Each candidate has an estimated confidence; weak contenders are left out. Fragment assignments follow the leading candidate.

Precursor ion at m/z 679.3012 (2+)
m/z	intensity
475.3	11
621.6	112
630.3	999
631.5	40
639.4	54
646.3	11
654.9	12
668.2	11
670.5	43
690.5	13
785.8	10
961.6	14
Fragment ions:
630.3  parent-H3PO4^2
670.5  parent-H2O^2
Proposed peptide: [+229.1629]-S[+79.9663]TVASC[+57.0215]MHR - 75% or [+229.1629]-ST[+79.9663]VASC[+57.0215]MHR - 10%
The site of the modification is ambiguous.
From protein: Calcium/calmodulin-dependent protein kinase type II subunit alpha (Camk2a, P11798) | Location: 275-283 | Species: Mus musculus

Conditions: Sample origin: Mus musculus. Protein digestion was performed with trypsin. Fragmentation was carried out by CID, with Orbitrap Fusion as the instrument. Expect fragment mass errors of up to 0.5 m/z.